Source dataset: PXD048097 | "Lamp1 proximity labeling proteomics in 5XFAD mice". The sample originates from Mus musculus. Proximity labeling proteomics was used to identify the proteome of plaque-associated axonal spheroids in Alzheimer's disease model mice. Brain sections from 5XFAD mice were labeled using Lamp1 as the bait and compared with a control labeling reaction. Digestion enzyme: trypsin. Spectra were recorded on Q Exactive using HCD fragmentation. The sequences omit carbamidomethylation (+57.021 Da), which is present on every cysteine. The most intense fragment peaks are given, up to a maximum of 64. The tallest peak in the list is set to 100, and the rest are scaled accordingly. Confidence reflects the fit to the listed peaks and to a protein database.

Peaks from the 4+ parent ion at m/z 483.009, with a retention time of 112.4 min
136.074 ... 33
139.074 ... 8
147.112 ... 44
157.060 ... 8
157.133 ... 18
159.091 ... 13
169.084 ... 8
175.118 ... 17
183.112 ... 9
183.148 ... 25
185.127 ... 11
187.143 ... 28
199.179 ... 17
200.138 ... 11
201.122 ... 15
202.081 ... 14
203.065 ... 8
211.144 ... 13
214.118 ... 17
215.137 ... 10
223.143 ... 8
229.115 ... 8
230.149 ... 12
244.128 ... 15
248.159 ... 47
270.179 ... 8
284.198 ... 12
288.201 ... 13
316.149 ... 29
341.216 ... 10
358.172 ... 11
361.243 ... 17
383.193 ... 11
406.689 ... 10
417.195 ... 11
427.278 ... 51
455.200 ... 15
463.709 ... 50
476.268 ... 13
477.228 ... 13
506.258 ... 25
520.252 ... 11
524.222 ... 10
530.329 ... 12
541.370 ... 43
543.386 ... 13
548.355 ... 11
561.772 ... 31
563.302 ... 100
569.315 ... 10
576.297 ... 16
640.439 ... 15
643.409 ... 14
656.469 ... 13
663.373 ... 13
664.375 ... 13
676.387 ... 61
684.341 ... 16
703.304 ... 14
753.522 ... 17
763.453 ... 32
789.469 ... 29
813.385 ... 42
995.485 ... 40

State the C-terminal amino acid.
The residue is lysine (K).

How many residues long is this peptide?
The peptide has 18 residues.

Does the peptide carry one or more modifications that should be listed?
Yes, deamidation on N2 and oxidation on M8.

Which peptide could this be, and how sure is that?
  KN[Deamidated]GGLGHM[Oxidation]NITLLSDITK: fairly confident

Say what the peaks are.
147.112 y1; 248.159 y2; 361.243 y3; 476.268 y4; 563.302 y5; 676.387 y6; 789.469 y7; 244.128 b2; 358.172 b4; 406.689 b8^2+; 463.709 b9^2+; 520.252 b10^2+; 230.149 y2-H2O; 455.200 b9-NH3^2+; 561.772 b11-H2O^2+; 316.149 internal-LSD; 417.195 internal-SDIT